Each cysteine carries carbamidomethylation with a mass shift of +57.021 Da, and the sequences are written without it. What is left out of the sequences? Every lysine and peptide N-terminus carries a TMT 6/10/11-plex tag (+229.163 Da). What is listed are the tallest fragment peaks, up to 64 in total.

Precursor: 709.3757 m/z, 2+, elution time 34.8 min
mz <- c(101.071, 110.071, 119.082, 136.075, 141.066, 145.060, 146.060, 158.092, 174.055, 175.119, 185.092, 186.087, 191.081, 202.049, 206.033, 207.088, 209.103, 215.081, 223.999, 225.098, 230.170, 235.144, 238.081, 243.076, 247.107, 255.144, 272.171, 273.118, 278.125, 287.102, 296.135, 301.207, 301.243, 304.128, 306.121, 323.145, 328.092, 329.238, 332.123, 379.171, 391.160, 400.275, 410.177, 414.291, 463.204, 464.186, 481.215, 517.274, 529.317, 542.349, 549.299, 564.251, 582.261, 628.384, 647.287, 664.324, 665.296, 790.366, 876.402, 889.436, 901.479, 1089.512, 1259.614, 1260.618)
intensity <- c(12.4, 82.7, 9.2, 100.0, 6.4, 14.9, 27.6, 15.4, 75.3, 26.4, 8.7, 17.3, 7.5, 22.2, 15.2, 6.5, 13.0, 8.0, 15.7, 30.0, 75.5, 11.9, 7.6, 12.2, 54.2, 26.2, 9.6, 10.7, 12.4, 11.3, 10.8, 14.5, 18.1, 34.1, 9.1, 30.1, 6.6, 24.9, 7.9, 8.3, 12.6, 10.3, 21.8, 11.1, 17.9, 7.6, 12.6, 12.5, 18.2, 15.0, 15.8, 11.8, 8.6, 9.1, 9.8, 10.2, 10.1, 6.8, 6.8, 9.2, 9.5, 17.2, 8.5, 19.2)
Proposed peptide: VAEVGSEASSPR
Confidence: 99%
Modified residues: only the fixed ones | Precursor mass error: -3.0 ppm | Share of listed intensity explained: 24% | Bonds covered: 7 of 11 | Protein match: Docking protein 2 (Dok2, O70469) | Protein positions: 71-82 | Species: Mus musculus | Order taken from the database: G5-E7, A8-S10
Ion assignments:
m/z 158.09: y1-NH3
m/z 175.12: y1
m/z 230.17: cleaved tag
m/z 255.14: y2-NH3
m/z 272.17: y2
m/z 301.24: a1
m/z 329.24: b1
m/z 400.28: b2
m/z 517.27: y5
m/z 529.32: b3
m/z 628.38: b4
m/z 790.37: y8
m/z 889.44: y9
m/z 901.48: b7
m/z 1089.51: y11

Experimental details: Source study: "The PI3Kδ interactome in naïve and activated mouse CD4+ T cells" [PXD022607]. Material from Mus musculus was analysed. Experimental condition: material: CD4+ T cell blasts; extract: streptavidin affinity purification; mixed: p110δ-AviTag vs control pull-down, unstimulated vs TCR-stimulated. The enzyme used for digestion was trypsin. Recorded with HCD fragmentation (instrument: Q Exactive Plus).